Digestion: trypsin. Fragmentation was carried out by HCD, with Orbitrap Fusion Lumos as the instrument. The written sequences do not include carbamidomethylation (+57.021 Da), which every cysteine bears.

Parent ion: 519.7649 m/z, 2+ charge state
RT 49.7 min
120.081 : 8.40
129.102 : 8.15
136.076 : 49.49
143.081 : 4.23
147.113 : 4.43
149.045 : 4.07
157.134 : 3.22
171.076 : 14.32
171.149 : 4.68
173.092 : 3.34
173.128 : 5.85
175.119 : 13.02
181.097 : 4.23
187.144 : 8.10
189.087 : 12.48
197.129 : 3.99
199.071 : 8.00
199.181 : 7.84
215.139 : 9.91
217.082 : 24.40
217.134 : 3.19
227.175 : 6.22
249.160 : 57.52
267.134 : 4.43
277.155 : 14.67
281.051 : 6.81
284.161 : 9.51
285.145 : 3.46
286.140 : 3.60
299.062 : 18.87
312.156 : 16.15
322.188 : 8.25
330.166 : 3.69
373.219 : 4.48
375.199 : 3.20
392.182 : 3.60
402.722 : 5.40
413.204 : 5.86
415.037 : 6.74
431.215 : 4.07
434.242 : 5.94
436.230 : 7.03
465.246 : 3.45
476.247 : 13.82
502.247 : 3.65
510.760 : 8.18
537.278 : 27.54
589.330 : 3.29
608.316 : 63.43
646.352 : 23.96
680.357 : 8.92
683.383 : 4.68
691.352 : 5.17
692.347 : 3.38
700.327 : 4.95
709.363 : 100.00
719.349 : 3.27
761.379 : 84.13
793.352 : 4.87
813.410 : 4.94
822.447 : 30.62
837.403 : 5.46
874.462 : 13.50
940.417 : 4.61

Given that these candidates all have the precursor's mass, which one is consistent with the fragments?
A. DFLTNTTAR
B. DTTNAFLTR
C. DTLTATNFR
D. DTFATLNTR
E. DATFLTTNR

DTLTATNFR, choice C. Matched b and y ions per candidate: 1 for A, 3 for B, 11 for C, 3 for D and 1 for E.

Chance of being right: 0.99
Fragment matches: 120.08 = Imm-F, 173.09 = int(TA), 175.12 = y1+, 187.14 = int(TL-CO), 189.09 = a2+, 197.13 = int(TL-H2O), 199.07 = b2-H2O+, 215.14 = int(TL), 217.08 = b2+, 312.16 = b3-H2O+, 322.19 = y2+, 330.17 = b3+, 402.72 = y7-H2O++, 413.20 = b4-H2O+, 431.22 = b4+, 436.23 = y3+, 502.25 = b5+, 510.76 = p-H2O++, 537.28 = y4+, 608.32 = y5+, 691.35 = y6-H2O+, 709.36 = y6+, 822.45 = y7+